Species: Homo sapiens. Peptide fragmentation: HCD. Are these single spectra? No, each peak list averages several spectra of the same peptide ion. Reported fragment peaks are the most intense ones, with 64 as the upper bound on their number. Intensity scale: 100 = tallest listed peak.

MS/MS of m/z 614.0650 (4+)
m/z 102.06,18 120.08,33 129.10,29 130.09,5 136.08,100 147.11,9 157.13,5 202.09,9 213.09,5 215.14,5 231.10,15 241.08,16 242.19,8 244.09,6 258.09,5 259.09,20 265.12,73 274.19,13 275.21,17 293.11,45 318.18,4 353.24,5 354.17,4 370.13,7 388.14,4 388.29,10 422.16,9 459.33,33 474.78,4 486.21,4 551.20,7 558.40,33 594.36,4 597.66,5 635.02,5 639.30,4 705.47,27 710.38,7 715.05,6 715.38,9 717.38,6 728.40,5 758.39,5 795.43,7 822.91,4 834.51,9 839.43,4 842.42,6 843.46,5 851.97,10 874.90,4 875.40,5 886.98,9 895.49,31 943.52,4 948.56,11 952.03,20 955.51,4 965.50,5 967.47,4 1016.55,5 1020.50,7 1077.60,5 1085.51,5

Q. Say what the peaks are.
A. 136.08 = immonium Y, 265.12 = a(2), 293.11 = b(2), 120.08 = immonium F, 558.40 = y(5), 459.33 = y(4), 895.49 = y(15)^2+, 129.10 = y(1)-H2O, 705.47 = y(6), 952.03 = y(16)^2+, 259.09 = internal EE, 102.06 = immonium E, 275.21 = y(2), 241.08 = internal EE-H2O, 231.10 = internal EE-CO, 948.56 = y(8), 388.29 = y(3), 851.97 = y(14)^2+, 886.98 = y(15)-NH3^2+, 147.11 = y(1), 422.16 = b(3), 834.51 = y(7), 242.19 = internal LK, 795.43 = y(13)^2+, 551.20 = b(4), 1020.50 = b(8), 370.13 = internal EEE-H2O, 717.38 = y(12)^2+, 244.09 = internal EN, 353.24 = y(6)^2+, 1077.60 = y(9), 130.09 = y(1)-NH3, 1016.55 = y(17)^2+, 843.46 = y(14)-NH3^2+, 875.40 = b(14)^2+ iso1, 635.02 = y(16)^3+, 258.09 = internal PC(cam), 943.52 = y(16)-NH3^2+, 486.21 = internal PC(cam)VE, 388.14 = internal EEE, 874.90 = b(14)^2+, 474.78 = y(8)^2+, 318.18 = internal FVA, 639.30 = b(10)^2+

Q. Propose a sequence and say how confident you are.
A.
1) YEEELSLRPC(cam)VENEFVALKK [99%]

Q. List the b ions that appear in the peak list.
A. b2, b3, b4, b8, b10 and b14.